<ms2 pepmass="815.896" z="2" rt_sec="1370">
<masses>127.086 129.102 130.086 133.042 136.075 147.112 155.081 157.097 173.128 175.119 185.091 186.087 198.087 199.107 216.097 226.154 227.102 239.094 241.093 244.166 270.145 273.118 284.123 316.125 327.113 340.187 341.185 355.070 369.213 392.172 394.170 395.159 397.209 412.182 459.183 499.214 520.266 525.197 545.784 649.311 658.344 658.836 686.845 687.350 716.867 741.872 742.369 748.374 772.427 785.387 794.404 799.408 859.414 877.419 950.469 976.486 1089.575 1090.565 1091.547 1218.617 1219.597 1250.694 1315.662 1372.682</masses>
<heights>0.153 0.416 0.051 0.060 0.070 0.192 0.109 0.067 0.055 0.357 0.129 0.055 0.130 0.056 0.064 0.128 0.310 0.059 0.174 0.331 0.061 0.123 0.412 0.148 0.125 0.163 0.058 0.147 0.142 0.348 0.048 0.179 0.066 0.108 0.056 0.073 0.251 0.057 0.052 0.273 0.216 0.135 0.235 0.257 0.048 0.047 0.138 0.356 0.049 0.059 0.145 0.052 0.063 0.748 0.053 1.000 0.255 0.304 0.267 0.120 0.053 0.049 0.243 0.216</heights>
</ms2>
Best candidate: [Carbamyl]-SQGPEIVEVEKGC[Carbamidomethyl]R - firm, 99%
Elemental formula: C66H111N21O25S; Protein: Macrophage mannose receptor 1 (MRC1, P22897); Protein's organism: Homo sapiens
Peak labels: 175.119 y1, 392.172 y3, 520.266 y4, 649.311 y5, 748.374 y6, 877.419 y7, 976.486 y8, 1089.575 y9, 1218.617 y10, 1315.662 y11, 658.344 y11++, 1372.682 y12, 686.845 y12++, 316.125 b3, 859.414 y7-H2O, 741.872 y13-H2O++, 742.369 y13-NH3++, 241.093 b2-H2O, 525.197 b5-NH3, 127.086 internal-GP-CO, 155.081 internal-GP, 186.087 internal-QG, 199.107 internal-PE-CO, 227.102 internal-PE, 284.123 internal-GPE, 340.187 internal-PEI, 397.209 internal-GPEI, 412.182 internal-QGPE, 133.042 imm. C(cam), 687.350 y12++ iso1

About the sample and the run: Material from Homo sapiens was analysed. Sample details: material: lung tissue; clinical group: lung squamous cell carcinoma tumor; method: label-free LC-MS/MS, Q Exactive, basic reversed-phase fractionation; fraction: bRPLC fraction 12. Protease for the digest: trypsin. Fragment ions were generated by HCD.